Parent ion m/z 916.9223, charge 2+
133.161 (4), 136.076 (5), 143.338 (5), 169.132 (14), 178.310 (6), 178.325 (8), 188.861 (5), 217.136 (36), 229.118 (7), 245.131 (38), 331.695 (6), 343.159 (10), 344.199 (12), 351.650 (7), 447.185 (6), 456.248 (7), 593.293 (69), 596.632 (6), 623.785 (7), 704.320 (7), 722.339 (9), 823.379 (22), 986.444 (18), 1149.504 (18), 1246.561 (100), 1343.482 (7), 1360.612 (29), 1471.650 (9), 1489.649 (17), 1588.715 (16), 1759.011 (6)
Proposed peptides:
1. IMVENPYYTEPGYEK	near certain
Mods: none
Calculated monoisotopic mass: 1831.8339 Da
Error: -2.1 ppm
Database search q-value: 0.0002
Precursor neutral mass: 1831.830 Da
What each peak is:
133.161 4 ?
136.076 5 immonium Y
143.338 5 ?
169.132 14 ?
178.310 6 ?
178.325 8 ?
188.861 5 ?
217.136 36 a2
229.118 7 VE internal
245.131 38 b2
331.695 6 ?
343.159 10 VEN internal
344.199 12 b3
351.650 7 ?
447.185 6 EPGY internal
456.248 7 ?
593.293 69 y5
596.632 6 ?
623.785 7 y10++
704.320 7 y6-H2O
722.339 9 y6
823.379 22 y7
986.444 18 y8
1149.504 18 y9
1246.561 100 y10
1343.482 7 ?
1360.612 29 y11
1471.650 9 y12-H2O
1489.649 17 y12
1588.715 16 y13
1759.011 6 ?

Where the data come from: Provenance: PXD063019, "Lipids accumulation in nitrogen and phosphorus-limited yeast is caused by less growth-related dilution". Species listed for the study: Yarrowia lipolytica and Rhodotorula toruloides. Sample details: strain: IFO0880; material: cells; method: label-free data-dependent acquisition, Orbitrap Fusion Lumos. The protease used was trypsin. Acquired with HCD fragmentation.